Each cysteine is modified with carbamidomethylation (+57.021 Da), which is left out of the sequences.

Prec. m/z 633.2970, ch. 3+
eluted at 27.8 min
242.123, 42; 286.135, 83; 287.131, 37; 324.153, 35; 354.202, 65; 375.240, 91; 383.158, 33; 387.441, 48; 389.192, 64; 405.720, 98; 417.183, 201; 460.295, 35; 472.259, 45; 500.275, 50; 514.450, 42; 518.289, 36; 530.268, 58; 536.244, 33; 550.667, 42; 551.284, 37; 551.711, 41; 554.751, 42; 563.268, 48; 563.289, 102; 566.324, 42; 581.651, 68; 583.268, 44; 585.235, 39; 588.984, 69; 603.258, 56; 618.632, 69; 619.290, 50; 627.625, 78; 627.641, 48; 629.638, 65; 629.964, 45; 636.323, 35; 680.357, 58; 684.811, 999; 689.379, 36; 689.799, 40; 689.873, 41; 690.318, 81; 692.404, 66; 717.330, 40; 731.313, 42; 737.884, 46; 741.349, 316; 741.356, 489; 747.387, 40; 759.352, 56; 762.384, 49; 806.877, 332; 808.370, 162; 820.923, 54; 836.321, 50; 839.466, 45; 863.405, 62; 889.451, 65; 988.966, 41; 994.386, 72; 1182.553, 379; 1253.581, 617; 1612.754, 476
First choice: GDIMIDAGNSDYRDTVR [very high]
Modifications: none
Molecular formula: C77H124N24O30S
Matched intensity: 59%
Protein: 6-phosphogluconate dehydrogenase, decarboxylating (gnd, Q579X5)
Position in protein: 96-112
Protein's organism: Brucella abortus
Fragment matches: {"y12++": 684.811, "y11": 1253.581, "y13++": 741.356, "y14": 1612.754, "y10": 1182.553, "y14++": 806.877, "b4": 417.183, "y3": 375.240, "b3": 286.135, "parent-NH3+++": 627.625, "y15++": 863.405, "b5": 530.268, "y9++": 563.268, "y4-H2O": 472.259, "y10-NH3++": 583.268, "y9-NH3++": 554.751, "int. YRDT": 536.244}

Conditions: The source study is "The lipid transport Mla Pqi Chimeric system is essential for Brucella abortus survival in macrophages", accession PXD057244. The sample analysed here came from Brucella abortus. The sample: material: cell lysate; extract: Strep-tag affinity pull-down of MpcA (MagStrep XT beads). Proteolytic enzyme: trypsin. Spectra from timsTOF Pro.